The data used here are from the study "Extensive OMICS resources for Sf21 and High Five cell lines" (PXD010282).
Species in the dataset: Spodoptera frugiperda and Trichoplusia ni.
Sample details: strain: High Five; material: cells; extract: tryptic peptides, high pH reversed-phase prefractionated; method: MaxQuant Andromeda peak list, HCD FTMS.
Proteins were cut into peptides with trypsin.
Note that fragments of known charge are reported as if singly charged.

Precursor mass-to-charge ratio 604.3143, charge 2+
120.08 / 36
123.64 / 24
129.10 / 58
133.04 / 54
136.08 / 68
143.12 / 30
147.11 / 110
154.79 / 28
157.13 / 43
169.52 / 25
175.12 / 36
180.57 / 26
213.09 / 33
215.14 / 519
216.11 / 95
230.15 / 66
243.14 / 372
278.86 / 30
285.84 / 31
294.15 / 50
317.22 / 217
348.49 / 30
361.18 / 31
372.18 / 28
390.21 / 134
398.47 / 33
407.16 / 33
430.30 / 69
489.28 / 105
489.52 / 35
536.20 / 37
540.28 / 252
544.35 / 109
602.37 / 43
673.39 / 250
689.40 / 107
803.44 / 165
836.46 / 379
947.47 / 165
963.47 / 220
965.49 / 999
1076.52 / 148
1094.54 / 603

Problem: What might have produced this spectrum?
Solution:
#1 IEEYENIGLK - confident

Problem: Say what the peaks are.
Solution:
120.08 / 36 ?
123.64 / 24 ?
129.10 / 58 y1-H2O
133.04 / 54 ?
136.08 / 68 imm(Y)
143.12 / 30 ?
147.11 / 110 y1
154.79 / 28 ?
157.13 / 43 ?
169.52 / 25 ?
175.12 / 36 ?
180.57 / 26 ?
213.09 / 33 ?
215.14 / 519 a2
216.11 / 95 ?
230.15 / 66 ?
243.14 / 372 b2
278.86 / 30 ?
285.84 / 31 ?
294.15 / 50 ?
317.22 / 217 y3
348.49 / 30 ?
361.18 / 31 ?
372.18 / 28 b3
390.21 / 134 ?
398.47 / 33 ?
407.16 / 33 ?
430.30 / 69 y4
489.28 / 105 ?
489.52 / 35 ?
536.20 / 37 internal-EYEN
540.28 / 252 ?
544.35 / 109 y5
602.37 / 43 ?
673.39 / 250 y6
689.40 / 107 ?
803.44 / 165 ?
836.46 / 379 y7
947.47 / 165 y8-H2O
963.47 / 220 ?
965.49 / 999 y8
1076.52 / 148 y9-H2O
1094.54 / 603 y9

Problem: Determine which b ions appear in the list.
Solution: b2 and b3.

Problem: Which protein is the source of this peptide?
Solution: UDP-N-acetylglucosamine diphosphorylase (LOC113492262, A0A7E5VB32, Trichoplusia ni), residues 185 to 194.